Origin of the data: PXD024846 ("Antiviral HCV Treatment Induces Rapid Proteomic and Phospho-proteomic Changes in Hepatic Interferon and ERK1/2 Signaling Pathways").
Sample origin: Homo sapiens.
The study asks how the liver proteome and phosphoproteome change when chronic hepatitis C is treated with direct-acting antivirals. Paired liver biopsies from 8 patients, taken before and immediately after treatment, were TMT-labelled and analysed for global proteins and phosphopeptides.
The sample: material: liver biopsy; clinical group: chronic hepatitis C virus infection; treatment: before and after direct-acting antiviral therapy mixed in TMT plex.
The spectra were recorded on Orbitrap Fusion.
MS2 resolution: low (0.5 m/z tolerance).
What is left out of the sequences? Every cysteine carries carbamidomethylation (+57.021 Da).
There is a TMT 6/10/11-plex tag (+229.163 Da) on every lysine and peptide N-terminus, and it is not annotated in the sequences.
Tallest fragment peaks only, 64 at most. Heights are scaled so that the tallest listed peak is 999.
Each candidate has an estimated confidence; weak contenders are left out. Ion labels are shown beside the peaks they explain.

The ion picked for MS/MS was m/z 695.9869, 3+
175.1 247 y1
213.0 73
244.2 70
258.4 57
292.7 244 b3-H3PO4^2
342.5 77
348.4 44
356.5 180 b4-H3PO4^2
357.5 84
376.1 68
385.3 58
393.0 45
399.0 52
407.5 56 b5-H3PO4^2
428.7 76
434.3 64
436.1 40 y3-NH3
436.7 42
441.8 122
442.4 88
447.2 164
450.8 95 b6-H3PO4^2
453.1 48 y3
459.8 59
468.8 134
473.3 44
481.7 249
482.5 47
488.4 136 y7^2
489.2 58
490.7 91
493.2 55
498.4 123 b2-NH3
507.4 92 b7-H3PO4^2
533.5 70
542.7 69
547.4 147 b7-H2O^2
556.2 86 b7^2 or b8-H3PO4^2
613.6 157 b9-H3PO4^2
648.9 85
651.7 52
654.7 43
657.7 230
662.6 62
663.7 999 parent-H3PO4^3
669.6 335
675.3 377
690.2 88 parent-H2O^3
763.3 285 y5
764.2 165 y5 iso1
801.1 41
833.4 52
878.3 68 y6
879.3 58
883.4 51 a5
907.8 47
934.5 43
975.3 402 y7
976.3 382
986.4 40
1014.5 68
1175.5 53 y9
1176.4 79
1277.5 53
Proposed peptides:
1. RES(+79.97)QTSIPDYFYDR (confidence 98%)
PTMs: phosphorylation on S3; Elemental formula: C86[13C]4H134N22[15N]O32P; Monoisotopic mass: 2084.9407 Da; Precursor error: -0.9 ppm; Backbone bonds with an ion: 6 of 13; Protein: Tudor domain-containing protein 3 (TDRD3, Q9H7E2); Location: 443-456; Precursor neutral mass: 2084.939 Da; Residues the ladder does not order: R1-T5, S6-I7, Y10-F11, Y12-D13